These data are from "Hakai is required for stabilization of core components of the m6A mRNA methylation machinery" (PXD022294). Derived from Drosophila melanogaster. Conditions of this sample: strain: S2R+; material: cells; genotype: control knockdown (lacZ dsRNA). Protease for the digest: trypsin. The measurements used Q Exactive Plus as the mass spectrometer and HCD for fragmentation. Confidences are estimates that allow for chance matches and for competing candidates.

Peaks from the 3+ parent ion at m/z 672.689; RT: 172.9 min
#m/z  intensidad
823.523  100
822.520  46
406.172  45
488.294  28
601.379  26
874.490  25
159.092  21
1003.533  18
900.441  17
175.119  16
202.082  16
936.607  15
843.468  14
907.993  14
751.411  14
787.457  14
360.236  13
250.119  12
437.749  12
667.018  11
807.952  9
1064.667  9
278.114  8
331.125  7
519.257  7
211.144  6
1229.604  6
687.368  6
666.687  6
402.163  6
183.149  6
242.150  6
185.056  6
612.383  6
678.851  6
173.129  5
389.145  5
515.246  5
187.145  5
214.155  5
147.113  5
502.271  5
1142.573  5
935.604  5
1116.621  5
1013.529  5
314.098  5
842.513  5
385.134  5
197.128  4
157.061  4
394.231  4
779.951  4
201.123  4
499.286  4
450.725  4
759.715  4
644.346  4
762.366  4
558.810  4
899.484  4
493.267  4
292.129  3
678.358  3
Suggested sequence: SNEALKQEIESWIQGKR [almost certain, 99%]
Calculated monoisotopic mass: 2015.0436 Da | Matched intensity: 54% | Bonds covered: 13 of 16 | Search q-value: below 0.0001 | Organism: Drosophila melanogaster | Neutral mass: 2015.045 Da | Order not fixed by the main ion series: S1-N2, Q7-E8, G15-K16
Assignments:
- 488.294: y4
- 601.379: y5
- 874.490: y7
- 159.092: immonium W
- 1003.533: y8
- 900.441: b8
- 175.119: y1
- 202.082: b2
- 843.468: y14(2+)
- 907.993: y15(2+)
- 751.411: y12(2+)
- 787.457: y6
- 360.236: y3
- 437.749: y7(2+)
- 667.018: parent-NH3(3+)
- 807.952: y13(2+)
- 331.125: b3
- 1229.604: b11
- 687.368: y11(2+)
- 666.687: parent-H2O(3+)
- 402.163: b4
- 242.150: int. IQ
- 185.056: b2-NH3
- 678.851: y11-NH3(2+)
- 515.246: b5
- 214.155: int. IQ-CO
- 502.271: y8(2+)
- 1142.573: b10
- 1116.621: y9
- 1013.529: b9
- 314.098: b3-NH3
- 385.134: b4-NH3
- 394.231: y6(2+)
- 499.286: int. LKQE
- 450.725: b8(2+)
- 558.810: y9(2+)
- 899.484: y15-NH3(2+)
- 493.267: y8-H2O(2+)
- 678.358: y11-H2O(2+)